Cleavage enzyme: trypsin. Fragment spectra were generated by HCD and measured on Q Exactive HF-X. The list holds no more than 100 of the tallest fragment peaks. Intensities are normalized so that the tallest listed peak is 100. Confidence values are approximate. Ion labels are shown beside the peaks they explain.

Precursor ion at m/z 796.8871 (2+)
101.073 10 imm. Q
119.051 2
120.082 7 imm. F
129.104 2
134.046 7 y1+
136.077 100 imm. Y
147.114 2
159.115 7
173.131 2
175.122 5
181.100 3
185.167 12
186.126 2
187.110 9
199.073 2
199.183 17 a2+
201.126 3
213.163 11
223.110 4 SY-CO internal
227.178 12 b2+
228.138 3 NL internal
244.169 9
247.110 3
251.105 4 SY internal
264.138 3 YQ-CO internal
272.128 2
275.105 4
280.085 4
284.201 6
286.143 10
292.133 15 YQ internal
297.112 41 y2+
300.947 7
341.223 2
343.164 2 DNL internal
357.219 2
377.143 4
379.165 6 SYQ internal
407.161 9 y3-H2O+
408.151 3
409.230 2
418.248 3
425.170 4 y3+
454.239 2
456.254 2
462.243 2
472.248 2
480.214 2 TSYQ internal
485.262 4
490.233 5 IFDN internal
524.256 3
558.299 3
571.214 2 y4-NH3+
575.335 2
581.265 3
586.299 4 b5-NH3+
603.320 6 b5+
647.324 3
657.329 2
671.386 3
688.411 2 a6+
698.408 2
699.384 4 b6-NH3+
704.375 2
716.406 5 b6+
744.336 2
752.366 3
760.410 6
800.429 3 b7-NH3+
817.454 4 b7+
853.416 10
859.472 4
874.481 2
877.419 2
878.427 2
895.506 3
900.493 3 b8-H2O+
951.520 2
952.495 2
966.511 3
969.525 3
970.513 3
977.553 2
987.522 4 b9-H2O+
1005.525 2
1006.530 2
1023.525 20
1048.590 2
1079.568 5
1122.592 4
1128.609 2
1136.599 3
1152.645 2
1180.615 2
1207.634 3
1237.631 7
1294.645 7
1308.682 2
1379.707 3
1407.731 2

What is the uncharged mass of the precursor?
A neutral mass of 1591.760 Da follows from (m/z − 1.00728) × 2.

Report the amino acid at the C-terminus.
Aspartate [D].

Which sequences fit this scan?
LIFDNLTTSYQYD, 99%

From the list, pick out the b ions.
b2, b5, b6 and b7.